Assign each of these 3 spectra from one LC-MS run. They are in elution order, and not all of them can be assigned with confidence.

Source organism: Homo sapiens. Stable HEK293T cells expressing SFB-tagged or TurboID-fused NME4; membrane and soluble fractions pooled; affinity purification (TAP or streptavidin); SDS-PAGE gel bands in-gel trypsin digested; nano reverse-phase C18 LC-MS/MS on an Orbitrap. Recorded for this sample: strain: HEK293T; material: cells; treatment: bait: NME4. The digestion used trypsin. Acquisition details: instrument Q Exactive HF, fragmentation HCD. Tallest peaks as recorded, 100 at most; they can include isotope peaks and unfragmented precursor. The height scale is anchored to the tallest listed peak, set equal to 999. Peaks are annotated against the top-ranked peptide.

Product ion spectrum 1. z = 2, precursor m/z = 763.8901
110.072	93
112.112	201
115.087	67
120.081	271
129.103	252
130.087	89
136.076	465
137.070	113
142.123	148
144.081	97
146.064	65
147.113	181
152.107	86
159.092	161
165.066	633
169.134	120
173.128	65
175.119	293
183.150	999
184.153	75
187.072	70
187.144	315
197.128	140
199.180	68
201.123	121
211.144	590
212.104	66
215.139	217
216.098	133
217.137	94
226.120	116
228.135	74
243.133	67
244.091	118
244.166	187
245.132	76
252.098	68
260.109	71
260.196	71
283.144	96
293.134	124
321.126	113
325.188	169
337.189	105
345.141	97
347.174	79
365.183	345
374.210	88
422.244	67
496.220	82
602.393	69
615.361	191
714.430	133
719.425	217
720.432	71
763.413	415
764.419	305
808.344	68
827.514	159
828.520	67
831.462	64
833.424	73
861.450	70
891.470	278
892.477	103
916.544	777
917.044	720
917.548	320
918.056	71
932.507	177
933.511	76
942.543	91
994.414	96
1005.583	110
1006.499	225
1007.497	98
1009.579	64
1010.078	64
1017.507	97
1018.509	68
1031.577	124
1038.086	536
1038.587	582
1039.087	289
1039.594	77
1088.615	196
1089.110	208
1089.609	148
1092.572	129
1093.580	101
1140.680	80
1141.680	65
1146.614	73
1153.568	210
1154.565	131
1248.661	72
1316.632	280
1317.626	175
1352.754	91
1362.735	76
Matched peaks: 175.12 y1 +R; 719.43 y6; 891.47 y8 +GD; 1006.50 y9 +D; 1153.57 y10 +F; 1316.63 y11 +Y; 211.14 b2 +(+26)-AI; 374.21 b3 +Y; 183.15 a2; 120.08 F immonium; 136.08 Y immonium; 184.15 a2+i; 720.43 y6+i; 892.48 y8+i; 1007.50 y9+i; 1154.57 y10+i; 1317.63 y11+i
Candidate peptides:
  (+26)-AIYFDGDFGQIVR: 80%
  another sequence or form: 20%

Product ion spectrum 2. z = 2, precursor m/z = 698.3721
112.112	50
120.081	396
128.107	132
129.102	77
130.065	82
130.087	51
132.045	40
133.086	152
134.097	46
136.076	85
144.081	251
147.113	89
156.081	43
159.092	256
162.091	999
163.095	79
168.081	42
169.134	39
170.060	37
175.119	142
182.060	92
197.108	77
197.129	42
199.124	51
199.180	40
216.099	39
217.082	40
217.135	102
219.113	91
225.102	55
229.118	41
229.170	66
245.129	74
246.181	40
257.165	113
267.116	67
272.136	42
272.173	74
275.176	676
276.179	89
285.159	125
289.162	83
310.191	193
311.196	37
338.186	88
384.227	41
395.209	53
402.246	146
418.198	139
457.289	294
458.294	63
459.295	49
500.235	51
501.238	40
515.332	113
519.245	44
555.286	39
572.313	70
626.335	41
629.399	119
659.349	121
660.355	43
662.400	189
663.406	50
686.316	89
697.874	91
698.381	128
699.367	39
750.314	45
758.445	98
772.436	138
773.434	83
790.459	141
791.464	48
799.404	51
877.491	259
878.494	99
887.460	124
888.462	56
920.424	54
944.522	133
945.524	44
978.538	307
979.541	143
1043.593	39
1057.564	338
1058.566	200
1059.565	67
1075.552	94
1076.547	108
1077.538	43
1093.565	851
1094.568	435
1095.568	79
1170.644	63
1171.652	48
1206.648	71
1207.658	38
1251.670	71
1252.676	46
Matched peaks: 175.12 y1 +R; 289.16 y2 +N; 402.25 y3 +L; 515.33 y4 +I; 662.40 y5 +F; 790.46 y6 +Q; 877.49 y7 +S; 978.54 y8 +T; 1093.57 y9 +D; 1206.65 y10 +I; 418.20 b3 +(ac)-FID; 519.25 b4 +T; 272.14 y2-NH3; 1075.55 y9-H2O; 1076.55 y9-NH3; 285.16 b2-H2O; 162.09 a1; 275.18 a2; 216.10 int. SQ; 217.08 int. DT; 229.12 int. ID; 120.08 F immonium; 163.10 a1+i; 276.18 a2+i; 663.41 y5+i; 791.46 y6+i; 878.49 y7+i; 979.54 y8+i; 1094.57 y9+i; 1095.57 y9+2i; 1207.66 y10+i
Candidate peptides:
  (ac)-FIDTSQFILNR: 85%
  another sequence or form: 15%

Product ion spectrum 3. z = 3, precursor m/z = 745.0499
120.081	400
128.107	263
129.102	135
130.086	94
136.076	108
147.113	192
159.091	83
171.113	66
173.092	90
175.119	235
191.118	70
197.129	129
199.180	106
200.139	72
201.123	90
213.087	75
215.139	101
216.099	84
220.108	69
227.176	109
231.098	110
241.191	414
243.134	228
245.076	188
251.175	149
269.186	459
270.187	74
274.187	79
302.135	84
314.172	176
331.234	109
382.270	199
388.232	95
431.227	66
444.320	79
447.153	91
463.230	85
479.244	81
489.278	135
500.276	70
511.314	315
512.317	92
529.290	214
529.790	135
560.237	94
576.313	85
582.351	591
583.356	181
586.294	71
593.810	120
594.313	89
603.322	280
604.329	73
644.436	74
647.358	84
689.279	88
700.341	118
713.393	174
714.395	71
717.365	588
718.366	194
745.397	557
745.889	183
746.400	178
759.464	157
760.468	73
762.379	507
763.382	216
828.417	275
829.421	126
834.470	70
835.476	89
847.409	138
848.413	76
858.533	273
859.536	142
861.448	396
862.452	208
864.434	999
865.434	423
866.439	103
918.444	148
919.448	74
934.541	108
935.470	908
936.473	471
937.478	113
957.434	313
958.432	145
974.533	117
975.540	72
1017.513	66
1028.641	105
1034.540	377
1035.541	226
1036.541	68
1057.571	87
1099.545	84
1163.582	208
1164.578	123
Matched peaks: 175.12 y1 +R; 274.19 y2 +V; 388.23 y3 +N; 489.28 y4 +T; 603.32 y5 +N; 717.37 y6 +N; 864.43 y7 +F; 935.47 y8 +A; 1034.54 y9 +V; 1163.58 y10 +E; 269.19 b2 +(ac)-LL; 382.27 b3 +L; 511.31 b4 +E; 582.35 b5 +A; 713.39 b6 +M; 828.42 b7 +D; 586.29 y5-NH3; 700.34 y6-NH3; 847.41 y7-NH3; 918.44 y8-NH3; 1017.51 y9-NH3; 251.18 b2-H2O; 128.11 a1; 241.19 a2; 171.11 int. VA; 199.18 int. LL-CO; 215.14 int. LE-CO; 216.10 int. NT; 227.18 int. LL; 243.13 int. LE; 245.08 int. DE; 314.17 int. LEA; 447.15 int. EAMD; 120.08 F immonium; 270.19 b2+i; 512.32 b4+i; 583.36 b5+i; 604.33 y5+i; 714.40 b6+i; 718.37 y6+i; 829.42 b7+i; 848.41 y7-NH3+i; 865.43 y7+i; 866.44 y7+2i; 919.45 y8-NH3+i; 936.47 y8+i; 937.48 y8+2i; 1035.54 y9+i; 1036.54 y9+2i; 1164.58 y10+i
Candidate peptides:
  (ac)-LLLEAMDELEVAFNNTNVR: 80%
  another sequence or form: 20%